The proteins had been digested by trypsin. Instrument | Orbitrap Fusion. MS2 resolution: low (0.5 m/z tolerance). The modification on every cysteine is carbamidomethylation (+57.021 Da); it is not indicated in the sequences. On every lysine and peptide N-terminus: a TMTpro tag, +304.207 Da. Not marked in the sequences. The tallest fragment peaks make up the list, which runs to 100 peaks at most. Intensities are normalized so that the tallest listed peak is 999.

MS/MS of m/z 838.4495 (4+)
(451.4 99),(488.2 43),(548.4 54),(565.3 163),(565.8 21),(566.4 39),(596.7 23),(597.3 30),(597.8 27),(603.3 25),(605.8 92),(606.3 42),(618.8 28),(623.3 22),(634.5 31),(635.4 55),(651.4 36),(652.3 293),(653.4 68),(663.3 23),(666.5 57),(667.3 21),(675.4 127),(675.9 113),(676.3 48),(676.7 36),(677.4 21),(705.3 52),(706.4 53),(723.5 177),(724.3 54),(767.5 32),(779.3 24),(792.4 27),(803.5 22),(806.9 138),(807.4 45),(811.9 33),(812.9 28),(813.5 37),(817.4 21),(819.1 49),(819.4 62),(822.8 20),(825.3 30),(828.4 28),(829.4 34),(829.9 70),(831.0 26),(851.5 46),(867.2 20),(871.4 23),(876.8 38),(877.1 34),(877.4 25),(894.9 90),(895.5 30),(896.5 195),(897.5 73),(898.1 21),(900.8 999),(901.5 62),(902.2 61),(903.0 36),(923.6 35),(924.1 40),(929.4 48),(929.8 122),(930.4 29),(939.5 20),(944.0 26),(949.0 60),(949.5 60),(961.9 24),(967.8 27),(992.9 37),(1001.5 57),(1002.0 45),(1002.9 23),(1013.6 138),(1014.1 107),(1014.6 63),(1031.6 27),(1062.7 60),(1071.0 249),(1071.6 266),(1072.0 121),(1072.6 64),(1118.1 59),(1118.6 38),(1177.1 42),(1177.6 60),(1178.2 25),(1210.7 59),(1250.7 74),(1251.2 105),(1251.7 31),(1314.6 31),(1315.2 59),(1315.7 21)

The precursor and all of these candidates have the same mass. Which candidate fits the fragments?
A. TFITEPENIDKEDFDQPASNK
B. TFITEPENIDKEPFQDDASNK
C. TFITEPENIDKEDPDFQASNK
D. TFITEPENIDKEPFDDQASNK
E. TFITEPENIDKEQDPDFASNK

Candidate C, TFITEPENIDKEDPDFQASNK. Matches among the b and y ions: 19 for A, 16 for B, 22 for C, 18 for D and 16 for E.

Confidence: confident
Peak labels:
- 451.4: y1+
- 565.3: y2+
- 605.8: y8++
- 652.3: y3+
- 653.4: y3+ isotope
- 666.5: b3+
- 667.3: b3+ isotope
- 675.4: b9++
- 723.5: y4+
- 724.3: y4+ isotope
- 767.5: b4+
- 851.5: y5+
- 896.5: b5+
- 897.5: b5+ isotope
- 900.8: b18+++
- 944.0: y11++
- 1013.6: b12++
- 1071.6: b13++
- 1210.7: y8+